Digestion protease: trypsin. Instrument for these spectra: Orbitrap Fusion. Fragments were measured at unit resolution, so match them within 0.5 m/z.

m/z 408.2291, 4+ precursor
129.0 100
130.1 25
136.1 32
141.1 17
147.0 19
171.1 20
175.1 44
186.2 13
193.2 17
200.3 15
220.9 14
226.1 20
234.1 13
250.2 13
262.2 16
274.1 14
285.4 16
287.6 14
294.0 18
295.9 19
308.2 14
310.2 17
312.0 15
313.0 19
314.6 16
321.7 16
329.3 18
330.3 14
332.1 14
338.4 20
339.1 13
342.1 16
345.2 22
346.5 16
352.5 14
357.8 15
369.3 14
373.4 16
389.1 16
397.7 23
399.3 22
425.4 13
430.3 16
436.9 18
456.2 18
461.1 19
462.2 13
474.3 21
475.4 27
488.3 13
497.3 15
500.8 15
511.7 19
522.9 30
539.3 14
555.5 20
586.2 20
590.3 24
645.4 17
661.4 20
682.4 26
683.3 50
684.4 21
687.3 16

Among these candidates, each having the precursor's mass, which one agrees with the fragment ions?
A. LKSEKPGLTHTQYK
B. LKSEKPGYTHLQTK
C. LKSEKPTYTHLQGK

Chosen: A (LKSEKPGLTHTQYK). Matched b and y fragment ions: 14 for A, 9 for B and 10 for C.

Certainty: 0.90
Peak labels: 129.0 = y1-H2O+ | 136.1 = Y immonium | 147.0 = y1+ | 310.2 = y2+ | 474.3 = y8++ | 522.9 = y9++ | 539.3 = y4+ | 586.2 = b5+ | 683.3 = b6+ | 684.4 = b6+ isotope